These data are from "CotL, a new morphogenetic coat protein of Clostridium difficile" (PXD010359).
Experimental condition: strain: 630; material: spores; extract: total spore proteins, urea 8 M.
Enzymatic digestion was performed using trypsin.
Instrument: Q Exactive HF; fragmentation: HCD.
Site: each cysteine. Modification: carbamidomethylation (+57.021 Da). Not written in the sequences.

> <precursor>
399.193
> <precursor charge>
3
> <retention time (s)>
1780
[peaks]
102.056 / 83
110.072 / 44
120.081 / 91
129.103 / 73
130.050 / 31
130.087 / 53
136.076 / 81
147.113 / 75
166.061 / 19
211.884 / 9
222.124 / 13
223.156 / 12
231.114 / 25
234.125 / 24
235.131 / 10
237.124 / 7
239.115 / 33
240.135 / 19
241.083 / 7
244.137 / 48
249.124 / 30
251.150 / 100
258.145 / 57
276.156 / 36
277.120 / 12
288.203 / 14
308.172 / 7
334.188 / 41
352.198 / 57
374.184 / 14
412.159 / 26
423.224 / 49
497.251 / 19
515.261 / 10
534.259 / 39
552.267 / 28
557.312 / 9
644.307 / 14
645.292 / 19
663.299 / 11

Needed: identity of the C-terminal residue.
K, that is, lysine.

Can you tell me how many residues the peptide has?
The peptide is 9 residues long.

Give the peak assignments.
147.113 y1 +K | 276.156 y2 +E | 423.224 y3 +F | 552.267 y4 +E | 251.150 b2 +IH | 352.198 b3 +T | 515.261 b4 +Y | 644.307 b5 +E | 129.103 y1-H2O | 130.087 y1-NH3 | 258.145 y2-H2O | 534.259 y4-H2O | 663.299 y5-H2O | 334.188 b3-H2O | 497.251 b4-H2O | 223.156 a2 | 239.115 int. HT | 249.124 int. EF-CO | 277.120 int. EF | 102.056 imm(E) | 110.072 imm(H) | 120.081 imm(F) | 136.076 imm(Y)

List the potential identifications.
IHTYEEFEK 99%

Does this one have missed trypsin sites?
Missed cleavages: none.